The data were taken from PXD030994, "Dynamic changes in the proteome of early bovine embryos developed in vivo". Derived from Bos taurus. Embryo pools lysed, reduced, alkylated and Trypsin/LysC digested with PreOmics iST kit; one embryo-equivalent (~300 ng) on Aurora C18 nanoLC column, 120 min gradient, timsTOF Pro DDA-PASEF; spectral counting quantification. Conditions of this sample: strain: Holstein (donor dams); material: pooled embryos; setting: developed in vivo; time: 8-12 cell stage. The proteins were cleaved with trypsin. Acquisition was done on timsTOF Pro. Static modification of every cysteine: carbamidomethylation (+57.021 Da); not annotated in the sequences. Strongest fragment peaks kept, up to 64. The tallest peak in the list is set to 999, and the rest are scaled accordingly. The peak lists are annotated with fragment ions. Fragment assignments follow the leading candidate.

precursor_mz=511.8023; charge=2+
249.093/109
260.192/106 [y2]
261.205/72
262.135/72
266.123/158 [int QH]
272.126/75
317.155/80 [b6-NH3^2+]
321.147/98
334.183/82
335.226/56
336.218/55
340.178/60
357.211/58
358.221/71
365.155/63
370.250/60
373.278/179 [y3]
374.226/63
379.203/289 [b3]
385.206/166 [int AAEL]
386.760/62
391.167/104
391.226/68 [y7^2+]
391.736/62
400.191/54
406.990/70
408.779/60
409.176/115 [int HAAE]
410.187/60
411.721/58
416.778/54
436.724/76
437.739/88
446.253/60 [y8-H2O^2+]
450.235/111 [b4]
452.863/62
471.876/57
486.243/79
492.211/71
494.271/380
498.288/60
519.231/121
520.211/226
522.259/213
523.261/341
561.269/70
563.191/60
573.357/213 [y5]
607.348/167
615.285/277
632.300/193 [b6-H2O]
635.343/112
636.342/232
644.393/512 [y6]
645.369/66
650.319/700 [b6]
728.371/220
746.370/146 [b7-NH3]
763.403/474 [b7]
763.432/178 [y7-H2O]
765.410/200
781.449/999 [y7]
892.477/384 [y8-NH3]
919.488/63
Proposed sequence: LQHAAELIK
Reliability: almost certain, 99%
Chemical formula: C46H79N13O13
Calculated mass: 1021.5920 Da
Mass error: -1.9 ppm
Share of listed intensity explained: 52%
Backbone bonds with an ion: 5 of 8
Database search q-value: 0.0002
Protein match: Programmed cell death 6-interacting protein (PDCD6IP, E1BKM4)
Residues: 282-290
Residues the ladder does not order: L1-Q2, A5-E6, I8-K9